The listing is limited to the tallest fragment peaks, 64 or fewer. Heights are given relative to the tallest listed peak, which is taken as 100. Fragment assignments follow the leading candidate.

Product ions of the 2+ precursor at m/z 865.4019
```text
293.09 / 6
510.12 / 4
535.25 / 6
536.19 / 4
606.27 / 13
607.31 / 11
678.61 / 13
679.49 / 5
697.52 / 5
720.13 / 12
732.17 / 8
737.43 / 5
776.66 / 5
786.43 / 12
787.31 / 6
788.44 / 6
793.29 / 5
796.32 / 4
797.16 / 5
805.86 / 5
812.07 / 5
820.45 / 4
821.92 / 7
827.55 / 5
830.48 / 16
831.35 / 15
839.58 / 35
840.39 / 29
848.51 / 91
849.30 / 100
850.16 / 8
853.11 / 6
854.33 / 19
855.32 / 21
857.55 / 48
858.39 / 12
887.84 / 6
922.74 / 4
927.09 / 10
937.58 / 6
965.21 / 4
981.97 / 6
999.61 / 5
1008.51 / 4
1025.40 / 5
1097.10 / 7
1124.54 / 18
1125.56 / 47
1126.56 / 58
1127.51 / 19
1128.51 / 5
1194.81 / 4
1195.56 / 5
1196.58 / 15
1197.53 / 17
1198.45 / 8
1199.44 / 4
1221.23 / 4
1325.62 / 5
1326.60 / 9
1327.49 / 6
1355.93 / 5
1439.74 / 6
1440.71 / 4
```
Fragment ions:
  793.29 y7
  1124.54 y10 +PAY
  1195.56 y11 +A
  293.09 b2 +YE
  535.25 b4 +LE
  606.27 b5 +A
  937.58 b8 +PAY
  1197.53 b10 +ME
  1326.60 b11 +E
  1198.45 b10 iso1
  1327.49 b11 iso1
Possible sequences:
1. YELEAPAYMEEVTGK (0.90)
Calculated mass: 1728.7917 Da
Precursor error: -1.4 ppm
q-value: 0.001
Observed mass: 1728.789 Da
Order not fixed by the main ion series: Y1-E2, L3-E4, P6-Y8, M9-E10, V12-K15

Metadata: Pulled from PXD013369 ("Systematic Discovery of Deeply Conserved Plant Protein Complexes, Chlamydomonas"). Origin (species): Chlamydomonas reinhardtii. Sample details: run type: fraction series; strain: UTEX 2337 (cell wall-less); material: whole cells; extract: nuclear extract (CelLytic PN kit); method: size exclusion fractionation (BioSep-SEC-s4000), Orbitrap Fusion; fraction: 14. The digesting enzyme was trypsin. Low-resolution MS/MS; allow 0.5 m/z on fragment masses.